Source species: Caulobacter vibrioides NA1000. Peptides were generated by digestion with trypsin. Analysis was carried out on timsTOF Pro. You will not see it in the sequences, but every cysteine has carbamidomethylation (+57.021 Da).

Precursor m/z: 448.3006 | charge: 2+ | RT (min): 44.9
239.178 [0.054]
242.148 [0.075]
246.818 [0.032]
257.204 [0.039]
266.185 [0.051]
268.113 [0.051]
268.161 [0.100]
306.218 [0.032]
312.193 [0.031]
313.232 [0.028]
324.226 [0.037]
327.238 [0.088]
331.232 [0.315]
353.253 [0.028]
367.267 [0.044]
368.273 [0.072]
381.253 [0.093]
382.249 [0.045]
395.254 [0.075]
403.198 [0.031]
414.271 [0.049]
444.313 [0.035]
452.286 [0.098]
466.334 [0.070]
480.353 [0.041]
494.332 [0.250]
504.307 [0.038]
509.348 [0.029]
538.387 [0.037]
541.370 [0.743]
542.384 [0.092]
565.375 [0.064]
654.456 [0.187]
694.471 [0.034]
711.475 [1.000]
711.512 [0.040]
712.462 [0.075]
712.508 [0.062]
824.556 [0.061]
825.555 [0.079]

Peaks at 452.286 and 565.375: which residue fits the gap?
Spacing 113.089 -> leucine or isoleucine (L/I), residue mass 113.084.

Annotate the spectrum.
y(3) at 331.232, y(4) at 444.313, y(5) at 541.370, y(6) at 654.456, y(7) at 711.475, y(8) at 824.556, b(3) at 242.148, b(5) at 452.286, b(6) at 565.375, int(LPI) at 324.226

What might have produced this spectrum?
ALGLPILAK - 99%

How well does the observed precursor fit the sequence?
Calc. m/z 448.3024, error -4.0 ppm.

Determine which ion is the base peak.
It is y(7) at m/z 711.475: the last 7 residues (GLPILAK), charge 1+.